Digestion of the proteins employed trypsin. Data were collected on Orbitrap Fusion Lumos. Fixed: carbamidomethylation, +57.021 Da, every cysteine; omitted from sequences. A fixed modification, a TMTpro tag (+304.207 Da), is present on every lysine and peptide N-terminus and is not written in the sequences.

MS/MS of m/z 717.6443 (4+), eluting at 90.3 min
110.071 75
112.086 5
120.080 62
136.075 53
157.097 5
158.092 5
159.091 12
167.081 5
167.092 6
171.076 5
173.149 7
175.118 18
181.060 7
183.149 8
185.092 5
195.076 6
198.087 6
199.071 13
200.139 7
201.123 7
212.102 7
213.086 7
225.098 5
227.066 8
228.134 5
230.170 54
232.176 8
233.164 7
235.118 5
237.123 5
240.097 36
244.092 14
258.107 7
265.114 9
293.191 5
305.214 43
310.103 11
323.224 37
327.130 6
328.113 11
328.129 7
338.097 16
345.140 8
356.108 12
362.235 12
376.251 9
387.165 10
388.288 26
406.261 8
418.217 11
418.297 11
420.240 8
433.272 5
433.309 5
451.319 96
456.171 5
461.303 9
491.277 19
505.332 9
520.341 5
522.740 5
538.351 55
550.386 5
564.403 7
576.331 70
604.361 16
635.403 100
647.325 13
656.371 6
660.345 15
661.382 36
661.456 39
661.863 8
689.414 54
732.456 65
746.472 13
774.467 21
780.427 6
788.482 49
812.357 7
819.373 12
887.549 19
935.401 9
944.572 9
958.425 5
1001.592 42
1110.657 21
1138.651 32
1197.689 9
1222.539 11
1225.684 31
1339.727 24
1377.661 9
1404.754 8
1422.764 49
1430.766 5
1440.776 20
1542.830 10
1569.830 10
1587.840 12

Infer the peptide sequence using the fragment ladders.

For the precursor at m/z 717.6443 in charge state 4+, the neutral mass is 2866.548 Da.

In the y series, reading runs from the C-terminus and begins at water plus a proton (19.018):
y1 451.319: +432.301 = K(+304.21)
y2 538.351: +87.032 = S
y3 635.403: +97.052 = P
y4 732.456: +97.053 = P
Whole peptide (MH+) minus the last y ion: 2135.10 = a stretch that the mass alone does not identify

b ions, from the N-terminus, starting at a proton (1.007):
b1 362.235: +361.228 = G with the terminal +304.21
b2 461.303: +99.068 = V
b3 576.331: +115.028 = D
b4 689.414: +113.083 = L/I
b5 788.482: +99.068 = V
b6 887.549: +99.067 = V
b7 944.572: +57.023 = G
b8 1001.592: +57.020 = G
b9 1138.651: +137.059 = H
b10 1225.684: +87.033 = S
b11 1339.727: +114.043 = N
b12 1440.776: +101.049 = T
b13 1587.840: +147.064 = F

Across the two ladders, b 1587.840 to the complement of y 732.456: 548.27 = a stretch that the mass alone does not identify

From these steps alone: GVDLVVGGHSNTF[gap 548.27]PPSK. Leu and Ile weigh the same, so both are written L.

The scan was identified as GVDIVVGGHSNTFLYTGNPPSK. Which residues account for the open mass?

548.27 Da is LYTGN, whose residues add up to 548.259.
Whole peptide: calculated 2866.547 Da, measured 2866.548.

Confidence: 0.99
Peak identities:
635.403	y3+
451.319	y1+
110.071	imm(H)
576.331	b3+
732.456	y4+
120.080	imm(F)
538.351	y2+
689.414	b4+
136.075	imm(Y)
788.482	b5+
1422.764	b12-H2O+
305.214	cleaved tag
1001.592	b8+
1138.651	b9+
1225.684	b10+
1339.727	b11+
1110.657	a9+
1440.776	b12+
887.549	b6+
1587.840	b13+
362.235	b1+
1569.830	b13-H2O+
461.303	b2+
1197.689	a10+
944.572	b7+
212.102	int NP
185.092	int PS
433.309	a2+
520.341	y2-H2O+
167.081	int PS-H2O
225.098	int HS
157.097	int VG